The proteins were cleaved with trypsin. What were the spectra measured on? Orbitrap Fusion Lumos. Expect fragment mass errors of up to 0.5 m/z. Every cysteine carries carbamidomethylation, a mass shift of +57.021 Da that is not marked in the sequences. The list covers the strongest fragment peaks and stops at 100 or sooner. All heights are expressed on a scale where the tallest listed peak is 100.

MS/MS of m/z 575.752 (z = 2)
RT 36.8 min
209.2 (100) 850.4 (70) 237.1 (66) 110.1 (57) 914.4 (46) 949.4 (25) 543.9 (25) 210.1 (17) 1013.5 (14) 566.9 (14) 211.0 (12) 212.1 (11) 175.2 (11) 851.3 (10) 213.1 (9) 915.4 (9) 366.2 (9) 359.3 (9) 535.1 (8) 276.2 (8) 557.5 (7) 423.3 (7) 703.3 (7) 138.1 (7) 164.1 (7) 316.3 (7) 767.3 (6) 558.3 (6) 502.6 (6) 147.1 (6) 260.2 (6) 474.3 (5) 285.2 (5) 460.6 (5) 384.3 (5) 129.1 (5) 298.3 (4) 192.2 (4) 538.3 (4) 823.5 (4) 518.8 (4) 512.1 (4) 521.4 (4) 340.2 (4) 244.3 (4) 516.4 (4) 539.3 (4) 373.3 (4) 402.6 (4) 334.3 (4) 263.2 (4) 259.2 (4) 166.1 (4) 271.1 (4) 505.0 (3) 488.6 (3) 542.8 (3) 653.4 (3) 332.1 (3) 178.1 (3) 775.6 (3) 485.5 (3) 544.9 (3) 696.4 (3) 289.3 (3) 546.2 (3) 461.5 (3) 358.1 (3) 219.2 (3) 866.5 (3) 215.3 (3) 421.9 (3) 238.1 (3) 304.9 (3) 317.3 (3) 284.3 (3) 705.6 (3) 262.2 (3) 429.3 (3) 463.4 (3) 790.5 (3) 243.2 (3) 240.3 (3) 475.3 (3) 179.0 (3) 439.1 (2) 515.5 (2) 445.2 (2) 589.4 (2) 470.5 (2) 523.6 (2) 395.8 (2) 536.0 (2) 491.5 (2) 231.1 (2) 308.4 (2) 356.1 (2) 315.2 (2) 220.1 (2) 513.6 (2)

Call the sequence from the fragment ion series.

From precursor m/z 575.752 and charge 2+, the neutral mass comes to 1149.489 Da.

y series, read from the C-terminus, starting from water plus a proton (19.018):
y1 175.2: +156.2 = R
y2 276.2: +101.0 = T
y3 423.3: +147.1 = maybe F, or M(+15.99)
y4 538.3: +115.0 = D
y6 767.3: +229.0 = possibly D + N, or K/Q + T
y7 914.4: +147.1 = F
y8 1013.5: +99.1 = V
Last y ion to MH+: 137.0 = H

Result: HVF<gap 229.0>D<gap 147.1>TR, incomplete where a mass is shown.

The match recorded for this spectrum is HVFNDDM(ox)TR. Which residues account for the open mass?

ND accounts for the 229.0 gap (calc. 229.070).
M(ox) accounts for the 147.1 gap (calc. 147.035).
Whole peptide: calculated 1149.487 Da, measured 1149.489.

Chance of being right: 0.99
Labelled peaks: y1+ (175.2); y2+ (276.2); y3+ (423.3); y4+ (538.3); y6+ (767.3); y7+ (914.4); y8+ (1013.5); b2+ (237.1); y2-NH3+ (259.2); b2-H2O+ (219.2); b3-H2O+ (366.2); a2+ (209.2); p-H2O++ (566.9); y7+ isotope (915.4)